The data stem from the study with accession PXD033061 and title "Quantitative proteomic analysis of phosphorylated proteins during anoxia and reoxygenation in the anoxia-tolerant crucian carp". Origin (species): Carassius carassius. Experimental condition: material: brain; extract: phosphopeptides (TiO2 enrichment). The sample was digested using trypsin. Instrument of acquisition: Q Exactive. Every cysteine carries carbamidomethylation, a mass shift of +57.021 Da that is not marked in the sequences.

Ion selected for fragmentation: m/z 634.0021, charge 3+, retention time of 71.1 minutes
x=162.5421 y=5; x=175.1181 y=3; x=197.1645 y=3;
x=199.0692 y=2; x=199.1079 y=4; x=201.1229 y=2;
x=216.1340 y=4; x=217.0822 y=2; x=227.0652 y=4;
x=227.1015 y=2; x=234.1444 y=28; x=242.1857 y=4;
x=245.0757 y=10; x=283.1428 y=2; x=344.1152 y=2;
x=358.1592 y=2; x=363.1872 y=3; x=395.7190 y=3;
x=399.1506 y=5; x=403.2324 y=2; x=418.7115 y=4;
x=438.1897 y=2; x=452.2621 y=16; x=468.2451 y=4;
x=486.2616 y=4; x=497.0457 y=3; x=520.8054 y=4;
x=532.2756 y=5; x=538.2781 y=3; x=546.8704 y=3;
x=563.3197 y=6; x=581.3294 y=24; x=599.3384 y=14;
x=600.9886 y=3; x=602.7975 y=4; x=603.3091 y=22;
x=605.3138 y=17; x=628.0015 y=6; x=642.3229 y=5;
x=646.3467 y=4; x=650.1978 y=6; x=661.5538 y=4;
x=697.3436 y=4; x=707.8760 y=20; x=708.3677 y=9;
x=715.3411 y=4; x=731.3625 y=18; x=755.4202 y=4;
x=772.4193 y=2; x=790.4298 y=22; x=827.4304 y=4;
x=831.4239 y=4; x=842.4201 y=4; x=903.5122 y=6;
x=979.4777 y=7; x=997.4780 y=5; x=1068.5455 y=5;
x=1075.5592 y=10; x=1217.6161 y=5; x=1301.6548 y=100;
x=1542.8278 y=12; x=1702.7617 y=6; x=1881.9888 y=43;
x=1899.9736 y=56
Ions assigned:
199.1079	int(PE-CO)
216.1340	y2-H2O
217.0822	a2
227.0652	b2-H2O
227.1015	int(PE)
234.1444	y2
242.1857	int(LK)
245.0757	b2
358.1592	b3
363.1872	y3
395.7190	y7²⁺
399.1506	int(PEGD)
452.2621	y8²⁺
468.2451	b4-H2O
486.2616	b4
538.2781	y10²⁺
581.3294	b5-H2O
599.3384	b5
602.7975	y11²⁺
605.3138	y5
628.0015	precursor-H2O³⁺
642.3229	y12-H2O²⁺
707.8760	y13²⁺
772.4193	y7-H2O
790.4298	y7
903.5122	y8
979.4777	b9-H2O
997.4780	b9
1075.5592	y10
1301.6548	y12
1542.8278	y14
Top candidate: EDLKLPEGDLGKEIESK (secure)
Mods: none; Elemental formula: C82H138N20O31; Calculated monoisotopic mass: 1898.9837 Da; Precursor error: +0.4 ppm; Share of listed intensity explained: 58%; From protein: Eukaryotic translation initiation factor 5A (LOC113045927, A0A6P6JS15); Residues: 111-127; Order not fixed by the main ion series: E1-D2, G8-D9, G11-K12, E13-I14, S16-K17